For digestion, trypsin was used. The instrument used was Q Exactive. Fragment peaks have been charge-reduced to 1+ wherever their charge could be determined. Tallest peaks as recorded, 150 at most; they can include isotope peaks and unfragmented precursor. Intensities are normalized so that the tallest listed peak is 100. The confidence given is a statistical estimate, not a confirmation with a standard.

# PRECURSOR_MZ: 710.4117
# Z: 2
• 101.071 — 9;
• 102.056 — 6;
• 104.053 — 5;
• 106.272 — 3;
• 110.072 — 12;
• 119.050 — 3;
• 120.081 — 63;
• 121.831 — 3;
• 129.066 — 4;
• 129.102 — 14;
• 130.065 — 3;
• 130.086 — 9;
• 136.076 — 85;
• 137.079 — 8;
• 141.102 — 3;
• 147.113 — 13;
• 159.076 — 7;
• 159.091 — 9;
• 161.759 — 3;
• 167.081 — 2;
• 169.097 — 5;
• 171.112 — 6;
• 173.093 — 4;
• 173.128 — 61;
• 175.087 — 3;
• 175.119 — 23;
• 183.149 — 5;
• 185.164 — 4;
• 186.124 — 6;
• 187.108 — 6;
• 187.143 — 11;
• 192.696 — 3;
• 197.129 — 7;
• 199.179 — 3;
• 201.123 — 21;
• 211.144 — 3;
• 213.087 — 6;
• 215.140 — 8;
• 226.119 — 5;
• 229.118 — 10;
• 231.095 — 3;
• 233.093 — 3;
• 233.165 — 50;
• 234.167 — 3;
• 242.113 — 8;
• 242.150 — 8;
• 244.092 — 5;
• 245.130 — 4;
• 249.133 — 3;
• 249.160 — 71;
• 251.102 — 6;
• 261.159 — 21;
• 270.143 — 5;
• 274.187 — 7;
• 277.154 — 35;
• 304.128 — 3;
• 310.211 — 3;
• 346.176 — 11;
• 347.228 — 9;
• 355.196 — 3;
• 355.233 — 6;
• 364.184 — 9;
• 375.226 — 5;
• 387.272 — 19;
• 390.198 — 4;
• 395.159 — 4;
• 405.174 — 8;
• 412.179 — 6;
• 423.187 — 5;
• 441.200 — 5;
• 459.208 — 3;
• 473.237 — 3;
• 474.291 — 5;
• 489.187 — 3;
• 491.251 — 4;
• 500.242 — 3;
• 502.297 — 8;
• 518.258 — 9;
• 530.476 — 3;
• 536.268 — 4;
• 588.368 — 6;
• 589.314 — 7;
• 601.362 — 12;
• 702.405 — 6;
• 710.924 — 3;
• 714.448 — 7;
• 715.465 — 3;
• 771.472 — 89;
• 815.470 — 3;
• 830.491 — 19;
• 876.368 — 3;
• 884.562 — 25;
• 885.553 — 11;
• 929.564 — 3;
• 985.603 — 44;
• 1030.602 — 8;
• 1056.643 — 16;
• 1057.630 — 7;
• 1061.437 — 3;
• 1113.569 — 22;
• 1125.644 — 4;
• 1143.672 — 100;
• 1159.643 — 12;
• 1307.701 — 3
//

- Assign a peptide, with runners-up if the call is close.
  IYSATLGLVDIVR
Confidence: 0.99
Other candidates: n/a

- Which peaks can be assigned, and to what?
  136.076 immonium Y, 137.079 immonium Y iso1, 159.076 SA internal, 171.112 LG internal, 173.093 AT internal, 175.119 y1, 187.143 TL-CO internal, 197.129 TL-H2O internal, 201.123 DI-CO internal, 215.140 TL internal, 229.118 DI internal, 233.093 YS-H2O internal, 249.160 a2, 251.102 YS internal, 274.187 y2, 277.154 b2, 346.176 b3-H2O, 364.184 b3, 387.272 y3, 423.187 YSAT internal, 502.297 y4, 518.258 b5-H2O, 536.268 b5, 601.362 y5, 714.448 y6, 771.472 y7, 884.562 y8, 985.603 y9, 1056.643 y10, 1143.672 y11

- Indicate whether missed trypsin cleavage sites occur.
  No.

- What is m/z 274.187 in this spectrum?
  At m/z 274.187: y2, corresponding to the last 2 residues (VR), charge 1+.

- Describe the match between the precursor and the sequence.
  We calculate m/z 710.4139, so the error is -3.1 ppm.

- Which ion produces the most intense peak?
  m/z 1143.672 is labelled y11, which refers to the last 11 residues (SATLGLVDIVR), charge 1+.